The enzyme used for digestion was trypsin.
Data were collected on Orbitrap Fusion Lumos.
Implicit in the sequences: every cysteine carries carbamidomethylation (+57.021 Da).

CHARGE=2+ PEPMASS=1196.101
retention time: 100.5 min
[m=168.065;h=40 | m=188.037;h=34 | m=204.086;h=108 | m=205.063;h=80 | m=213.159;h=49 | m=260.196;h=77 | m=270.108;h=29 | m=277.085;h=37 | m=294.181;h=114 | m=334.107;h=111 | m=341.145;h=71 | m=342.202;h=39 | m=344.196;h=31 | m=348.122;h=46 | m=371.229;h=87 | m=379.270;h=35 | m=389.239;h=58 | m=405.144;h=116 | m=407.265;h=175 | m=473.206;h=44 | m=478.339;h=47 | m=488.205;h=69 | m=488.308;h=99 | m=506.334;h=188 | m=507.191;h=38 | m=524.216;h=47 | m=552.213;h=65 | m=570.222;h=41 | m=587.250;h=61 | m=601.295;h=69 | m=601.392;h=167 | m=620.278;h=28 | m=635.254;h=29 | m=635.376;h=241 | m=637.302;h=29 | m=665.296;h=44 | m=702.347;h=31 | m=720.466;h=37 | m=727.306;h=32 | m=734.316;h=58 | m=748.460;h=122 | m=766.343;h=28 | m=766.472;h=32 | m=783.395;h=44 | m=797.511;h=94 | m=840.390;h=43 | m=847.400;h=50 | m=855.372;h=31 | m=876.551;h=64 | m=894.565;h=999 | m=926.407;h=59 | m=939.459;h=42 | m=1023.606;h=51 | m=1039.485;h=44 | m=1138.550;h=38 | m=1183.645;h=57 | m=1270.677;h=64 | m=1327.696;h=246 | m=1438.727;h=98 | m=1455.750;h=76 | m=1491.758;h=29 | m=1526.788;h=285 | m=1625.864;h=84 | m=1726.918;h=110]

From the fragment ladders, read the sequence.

Charge 2+ and m/z 1196.101 put the neutral mass of the precursor at 2390.187 Da.

Starting from water plus a proton (19.018), the y series reads from the C-terminus:
y2 260.196: +241.178 = a gap, perhaps K + L/I
y3 389.239: +129.043 = E
y4 488.308: +99.069 = V
y5 601.392: +113.084 = L/I
y7 797.511: +196.119 = a gap, perhaps P + V
y8 894.565: +97.054 = P
y9 1023.606: +129.041 = E
y10 1183.645: +160.039 = C(+57.02)
y11 1270.677: +87.032 = S
y12 1327.696: +57.019 = G
y13 1455.750: +128.054 = Q
y14 1526.788: +71.038 = A
y15 1625.864: +99.076 = V
y16 1726.918: +101.054 = T
Interval from the last y ion to the full peptide (MH+): 664.28 = a stretch of undetermined residues

The b series goes from the N-terminus, and its starting value is a proton (1.007):
b2 205.063: +204.056 = a gap, perhaps G + M(+15.99)
b3 334.107: +129.044 = E
b4 405.144: +71.037 = A
b5 552.213: +147.069 = F
b6 665.296: +113.083 = L/I
b7 766.343: +101.047 = T

Combined: [gap 204.056]EAFLTVAQGSCEP[gap 196.119]LVE[gap 241.178]. These steps give only the mass of each gap. L stands for leucine or isoleucine, which have the same mass.

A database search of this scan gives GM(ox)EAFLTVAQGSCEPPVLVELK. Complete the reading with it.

The gap of 204.056 is GM(ox), calculated 204.057.
The gap of 196.119 is PV, calculated 196.121.
The gap of 241.178 is LK, calculated 241.179.
Whole peptide: calculated 2390.186 Da, measured 2390.187.

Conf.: 0.99
Interpreted peaks:
205.063,b2
213.159,int(VL)
260.196,y2
270.108,b3-CH4SO
277.085,int(M(ox)E)
294.181,int(PPV)
334.107,b3
341.145,b4-CH4SO
342.202,int(LVE)
348.122,int(M(ox)EA)
371.229,y3-H2O
389.239,y3
405.144,b4
407.265,int(PPVL)
488.308,y4
506.334,int(PPVLV)
524.216,a5
552.213,b5
601.295,b6-CH4SO
601.392,y5
635.376,int(PPVLVE)
637.302,a6
665.296,b6
702.347,b7-CH4SO
766.343,b7
797.511,y7
847.400,b8-H2O
876.551,y8-H2O
894.565,y8
1023.606,y9
1183.645,y10
1270.677,y11
1327.696,y12
1438.727,y13-NH3
1455.750,y13
1526.788,y14
1625.864,y15
1726.918,y16